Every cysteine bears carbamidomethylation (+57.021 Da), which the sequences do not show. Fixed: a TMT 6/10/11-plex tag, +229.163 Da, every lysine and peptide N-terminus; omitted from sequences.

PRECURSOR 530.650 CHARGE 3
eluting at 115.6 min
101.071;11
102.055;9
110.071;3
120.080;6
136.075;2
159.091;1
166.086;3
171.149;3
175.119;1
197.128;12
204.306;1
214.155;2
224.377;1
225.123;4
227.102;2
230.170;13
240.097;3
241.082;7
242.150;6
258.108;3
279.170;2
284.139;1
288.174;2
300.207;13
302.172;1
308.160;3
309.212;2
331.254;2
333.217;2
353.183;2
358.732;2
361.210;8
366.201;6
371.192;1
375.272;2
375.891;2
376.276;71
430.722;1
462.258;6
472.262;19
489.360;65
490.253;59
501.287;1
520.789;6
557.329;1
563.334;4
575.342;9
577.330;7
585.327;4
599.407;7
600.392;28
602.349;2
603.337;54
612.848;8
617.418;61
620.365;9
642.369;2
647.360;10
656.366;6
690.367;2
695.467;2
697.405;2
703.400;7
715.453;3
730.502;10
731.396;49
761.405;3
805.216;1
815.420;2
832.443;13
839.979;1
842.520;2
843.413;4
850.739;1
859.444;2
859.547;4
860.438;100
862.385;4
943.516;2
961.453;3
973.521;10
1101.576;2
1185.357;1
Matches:
* MEIQEIQLK (low, 50%)
* MELQEIQLK (low, 50%)
These differ only by I and L, which have the same mass.
Identified fragments (top candidate):
ion	m/z
y1	376.276
y2	489.360
y3	617.418
y3^2+	309.212
y4	730.502
y5	859.547
b1	361.210
b2	490.253
b3	603.337
b4	731.396
b5	860.438
b6	973.521
b7	1101.576
y3-18	599.407
y3-17	600.392
y5-17	842.520
b3-18	585.327
b5-17	843.413
a1	333.217
a2	462.258
a3	575.342
a4	703.400
a5	832.443
int IQ-28	214.155
int QE-18	240.097
int IQ	242.150
int QE	258.108
int EIQ-18	353.183
int EIQ	371.192
imm. Q	101.071
imm. E	102.055
tag ion	230.170

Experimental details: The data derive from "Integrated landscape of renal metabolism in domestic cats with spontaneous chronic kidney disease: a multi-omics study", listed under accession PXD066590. This one is from Felis catus. Sample conditions: material: kidney medulla. Proteolysis: trypsin. Acquisition instrument: Orbitrap Fusion Lumos.